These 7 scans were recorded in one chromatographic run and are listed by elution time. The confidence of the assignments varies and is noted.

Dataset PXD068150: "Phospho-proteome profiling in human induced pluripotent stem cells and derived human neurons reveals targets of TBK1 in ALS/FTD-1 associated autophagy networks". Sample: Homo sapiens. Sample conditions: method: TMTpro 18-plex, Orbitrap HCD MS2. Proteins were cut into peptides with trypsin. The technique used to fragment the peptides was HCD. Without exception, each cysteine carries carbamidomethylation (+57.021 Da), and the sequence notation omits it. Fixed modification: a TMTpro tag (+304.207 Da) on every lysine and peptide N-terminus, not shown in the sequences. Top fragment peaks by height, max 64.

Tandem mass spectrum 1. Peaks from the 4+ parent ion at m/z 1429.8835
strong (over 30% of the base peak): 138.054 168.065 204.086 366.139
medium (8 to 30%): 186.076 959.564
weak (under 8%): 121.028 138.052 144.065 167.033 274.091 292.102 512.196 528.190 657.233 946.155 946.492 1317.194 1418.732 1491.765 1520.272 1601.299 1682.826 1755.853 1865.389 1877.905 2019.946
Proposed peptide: no peptide assigned

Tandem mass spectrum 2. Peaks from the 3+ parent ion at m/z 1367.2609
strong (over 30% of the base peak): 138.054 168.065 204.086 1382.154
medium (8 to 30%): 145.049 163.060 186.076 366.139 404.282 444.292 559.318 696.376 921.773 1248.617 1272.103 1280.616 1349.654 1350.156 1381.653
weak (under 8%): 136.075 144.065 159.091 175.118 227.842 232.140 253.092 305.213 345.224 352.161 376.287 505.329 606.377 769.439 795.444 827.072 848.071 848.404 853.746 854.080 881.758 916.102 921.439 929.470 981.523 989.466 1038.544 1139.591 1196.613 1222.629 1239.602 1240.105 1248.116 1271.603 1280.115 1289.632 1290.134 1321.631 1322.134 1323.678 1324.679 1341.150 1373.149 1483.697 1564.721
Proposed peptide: VTTYCN(HexNAc2Hex7)ETM(ox)TGWVHDVLGR (0.90)
PTMs: an N-glycan of composition HexNAc2Hex7 on N6 and oxidation on M9
Matched intensity: 74%
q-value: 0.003
Protein's organism: Homo sapiens
Order not fixed by the main ion series: N6-M9
Ions assigned: y1 175.118, y2 232.140, y3 345.224, y4 444.292, y5 559.318, y6 696.376, y7 795.444, y8 981.523, y9 1038.544, y10 1139.591, b1 404.282, b2 505.329, b3 606.377, b4 769.439, b5 929.470, y11-CH4SO 1222.629, y12-CH4SO 1323.678, a1 376.287, oxonium HexNAc fragment 138.054, oxonium HexNAc fragment 144.065, oxonium HexNAc-2H2O 168.065, oxonium HexNAc-H2O 186.076, oxonium HexNAc 204.086, oxonium HexHexNAc 366.139, Y0³⁺ 853.746, Y1³⁺ 921.439, Y0²⁺ 1280.115, Y1²⁺ 1381.653, internal HD 253.092, internal VHD 352.161, imm. Y 136.075, imm. W 159.091, whole tag 305.213, Y0³⁺ 13C 854.080, Y1³⁺ 13C 921.773, Y0²⁺ 13C 1280.616, y12-CH4SO 13C 1324.679, Y1²⁺ 13C 1382.154

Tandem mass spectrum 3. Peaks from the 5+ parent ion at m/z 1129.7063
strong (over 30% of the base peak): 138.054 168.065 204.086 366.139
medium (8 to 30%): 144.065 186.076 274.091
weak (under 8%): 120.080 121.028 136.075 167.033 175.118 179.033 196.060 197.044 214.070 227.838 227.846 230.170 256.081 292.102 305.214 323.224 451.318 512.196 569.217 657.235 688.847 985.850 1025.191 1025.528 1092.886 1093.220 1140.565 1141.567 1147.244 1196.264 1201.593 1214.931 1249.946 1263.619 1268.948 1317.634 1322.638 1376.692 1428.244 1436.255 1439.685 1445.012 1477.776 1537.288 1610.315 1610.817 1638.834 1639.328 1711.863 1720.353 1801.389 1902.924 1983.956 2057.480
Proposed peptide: unassigned

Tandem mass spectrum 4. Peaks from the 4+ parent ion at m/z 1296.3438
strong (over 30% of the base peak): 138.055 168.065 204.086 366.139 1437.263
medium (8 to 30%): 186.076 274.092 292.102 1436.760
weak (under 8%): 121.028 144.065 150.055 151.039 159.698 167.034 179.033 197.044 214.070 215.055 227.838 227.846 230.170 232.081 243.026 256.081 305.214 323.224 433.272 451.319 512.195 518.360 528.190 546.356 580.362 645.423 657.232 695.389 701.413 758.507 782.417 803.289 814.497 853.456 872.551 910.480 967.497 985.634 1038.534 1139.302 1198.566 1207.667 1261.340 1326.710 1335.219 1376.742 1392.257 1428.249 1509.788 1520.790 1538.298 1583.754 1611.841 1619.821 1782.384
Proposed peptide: QLVLN(HexNAc4Hex6Fuc1NeuAc2)LTGNTLCAGGASDEK (0.90)
PTMs: an N-glycan of composition HexNAc4Hex6Fuc1NeuAc2 on N5
Matched intensity: 87%
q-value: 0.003
Protein's organism: Homo sapiens
Order not fixed by the main ion series: G8-L11
Ions assigned: y1 451.319, y2 580.362, y3 695.389, y4 782.417, y5 853.456, y6 910.480, y7 967.497, y8 1038.534, y9 1198.566, y13 1583.754, b1 433.272, b2 546.356, b3 645.423, b4 758.507, b5 872.551, b6 985.634, a2 518.360, oxonium HexNAc fragment 138.055, oxonium HexNAc fragment 144.065, oxonium HexNAc-2H2O 168.065, oxonium HexNAc-H2O 186.076, oxonium HexNAc 204.086, oxonium NeuAc-H2O 274.092, oxonium NeuAc 292.102, oxonium HexHexNAc 366.139, oxonium HexHexNAcFuc 512.195, oxonium Hex2HexNAc 528.190, oxonium HexHexNAcNeuAc 657.232, Y0²⁺ 1335.219, Y1²⁺ 1436.760, Y1+Fuc²⁺ 1509.788, Y2²⁺ 1538.298, whole tag 305.214, Y1²⁺ 13C 1437.263

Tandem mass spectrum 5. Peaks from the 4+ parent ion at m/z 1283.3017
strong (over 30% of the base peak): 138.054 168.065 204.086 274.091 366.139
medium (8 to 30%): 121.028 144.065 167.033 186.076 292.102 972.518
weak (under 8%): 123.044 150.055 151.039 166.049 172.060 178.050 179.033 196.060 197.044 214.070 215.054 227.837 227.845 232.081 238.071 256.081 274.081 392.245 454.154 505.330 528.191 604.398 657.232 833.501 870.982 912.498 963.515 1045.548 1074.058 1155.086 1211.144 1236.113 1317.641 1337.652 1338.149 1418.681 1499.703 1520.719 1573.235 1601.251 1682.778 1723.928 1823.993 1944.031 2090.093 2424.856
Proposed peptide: SLVTQYLNATGNR, glycosylated (about 3389 Da of glycan, composition uncertain) (0.90)
Ions assigned: b1 392.245, b2 505.330, b3 604.398, b5 833.501, oxonium HexNAc fragment 138.054, oxonium HexNAc fragment 144.065, oxonium HexNAc-2H2O 168.065, oxonium HexNAc-H2O 186.076, oxonium HexNAc 204.086, oxonium NeuAc-H2O 274.091, oxonium NeuAc 292.102, oxonium HexHexNAc 366.139, oxonium Hex2HexNAc 528.191, oxonium HexHexNAcNeuAc 657.232, Y0²⁺ 870.982, Y1²⁺ 972.518, Y1+Fuc²⁺ 1045.548, Y2²⁺ 1074.058, Y3²⁺ 1155.086, Y4²⁺ 1236.113, Y1 1944.031, Y1+Fuc 2090.093

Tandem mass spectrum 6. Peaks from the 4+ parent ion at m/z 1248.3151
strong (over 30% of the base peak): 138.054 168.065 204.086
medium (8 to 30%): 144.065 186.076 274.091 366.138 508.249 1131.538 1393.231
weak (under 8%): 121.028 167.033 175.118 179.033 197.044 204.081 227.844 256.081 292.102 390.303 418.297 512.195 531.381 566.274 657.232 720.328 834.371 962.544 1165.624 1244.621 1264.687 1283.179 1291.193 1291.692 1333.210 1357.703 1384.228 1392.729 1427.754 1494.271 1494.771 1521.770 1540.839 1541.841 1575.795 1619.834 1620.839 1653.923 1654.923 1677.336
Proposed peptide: LLNTTDVYLLPSLNPDGFER plus an N-glycan near 2409 Da; its composition is open (0.90)
Ions assigned: y1 175.118, y4 508.249, y6 720.328, y7 834.371, y10 1131.538, y10²⁺ 566.274, y11 1244.621, y12 1357.703, y14 1619.834, b1 418.297, b2 531.381, b6 962.544, a1 390.303, oxonium HexNAc fragment 138.054, oxonium HexNAc fragment 144.065, oxonium HexNAc-2H2O 168.065, oxonium HexNAc-H2O 186.076, oxonium HexNAc 204.086, oxonium NeuAc-H2O 274.091, oxonium NeuAc 292.102, oxonium HexHexNAc 366.138, oxonium HexHexNAcFuc 512.195, oxonium HexHexNAcNeuAc 657.232, Y0²⁺ 1291.193, Y1²⁺ 1392.729, Y2²⁺ 1494.271, Y0²⁺ 13C 1291.692, Y1²⁺ 13C 1393.231, y14 13C 1620.839

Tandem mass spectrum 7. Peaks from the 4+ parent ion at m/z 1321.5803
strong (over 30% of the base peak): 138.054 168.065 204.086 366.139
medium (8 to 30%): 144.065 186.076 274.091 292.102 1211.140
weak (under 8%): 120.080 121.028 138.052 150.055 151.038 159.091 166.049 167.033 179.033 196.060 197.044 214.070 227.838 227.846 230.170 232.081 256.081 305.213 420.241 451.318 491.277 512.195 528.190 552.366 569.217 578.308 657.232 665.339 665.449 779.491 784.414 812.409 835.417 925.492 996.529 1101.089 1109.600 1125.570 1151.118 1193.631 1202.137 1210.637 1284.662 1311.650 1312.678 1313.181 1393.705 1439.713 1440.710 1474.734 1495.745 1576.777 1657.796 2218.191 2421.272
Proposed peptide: DASSFLAEWQNITK carrying about 3065 Da of N-glycan of unsettled composition (0.90)
Ions assigned: y1 451.318, y2 552.366, y3 665.449, y4 779.491, b1 420.241, b2 491.277, b3 578.308, b4 665.339, b5 812.409, b6 925.492, b7 996.529, b8 1125.570, b9 1311.650, b10 1439.713, a5 784.414, oxonium HexNAc fragment 138.054, oxonium HexNAc fragment 144.065, oxonium HexNAc-2H2O 168.065, oxonium HexNAc-H2O 186.076, oxonium HexNAc 204.086, oxonium NeuAc-H2O 274.091, oxonium NeuAc 292.102, oxonium HexHexNAc 366.139, oxonium HexHexNAcFuc 512.195, oxonium Hex2HexNAc 528.190, oxonium HexHexNAcNeuAc 657.232, Y0²⁺ 1109.600, Y1²⁺ 1211.140, Y2²⁺ 1312.678, Y3²⁺ 1393.705, Y4²⁺ 1474.734, Y0 2218.191, Y1 2421.272, imm. F 120.080, imm. W 159.091, whole tag 305.213, Y2²⁺ 13C 1313.181, b10 13C 1440.710